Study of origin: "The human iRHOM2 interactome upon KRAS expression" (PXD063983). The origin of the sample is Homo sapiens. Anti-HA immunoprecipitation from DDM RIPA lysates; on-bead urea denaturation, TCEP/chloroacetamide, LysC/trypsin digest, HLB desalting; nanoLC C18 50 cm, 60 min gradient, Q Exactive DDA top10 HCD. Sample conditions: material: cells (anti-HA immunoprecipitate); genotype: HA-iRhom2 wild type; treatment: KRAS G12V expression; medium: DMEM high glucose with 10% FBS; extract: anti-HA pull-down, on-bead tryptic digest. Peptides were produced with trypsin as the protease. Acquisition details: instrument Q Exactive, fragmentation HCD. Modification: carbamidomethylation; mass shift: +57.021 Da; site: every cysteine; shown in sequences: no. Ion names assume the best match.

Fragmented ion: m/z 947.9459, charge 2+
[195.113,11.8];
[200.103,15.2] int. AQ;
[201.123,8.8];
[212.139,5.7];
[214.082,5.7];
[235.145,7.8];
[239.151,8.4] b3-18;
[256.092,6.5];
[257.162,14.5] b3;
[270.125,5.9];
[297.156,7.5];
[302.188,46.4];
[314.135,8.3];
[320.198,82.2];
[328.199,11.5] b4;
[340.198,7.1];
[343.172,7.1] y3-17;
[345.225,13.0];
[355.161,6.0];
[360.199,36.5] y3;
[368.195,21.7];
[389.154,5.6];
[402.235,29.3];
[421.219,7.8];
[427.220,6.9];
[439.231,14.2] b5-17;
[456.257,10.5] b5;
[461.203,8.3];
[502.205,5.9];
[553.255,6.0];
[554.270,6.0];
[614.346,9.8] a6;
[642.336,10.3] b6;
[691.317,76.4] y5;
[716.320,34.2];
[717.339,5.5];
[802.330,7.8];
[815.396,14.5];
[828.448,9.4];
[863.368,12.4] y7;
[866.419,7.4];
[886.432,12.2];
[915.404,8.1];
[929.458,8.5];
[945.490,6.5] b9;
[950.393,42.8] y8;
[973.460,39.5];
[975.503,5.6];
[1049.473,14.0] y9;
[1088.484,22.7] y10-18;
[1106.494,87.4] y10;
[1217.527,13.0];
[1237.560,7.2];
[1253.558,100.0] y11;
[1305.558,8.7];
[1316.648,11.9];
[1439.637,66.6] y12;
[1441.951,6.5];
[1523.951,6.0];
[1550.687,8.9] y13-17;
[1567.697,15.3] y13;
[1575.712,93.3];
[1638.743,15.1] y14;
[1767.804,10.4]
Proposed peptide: KGAAQWFGVSGDW(ox)EGQR [0.75]; or something else [0.25]
Precursor neutral mass: 1893.877 Da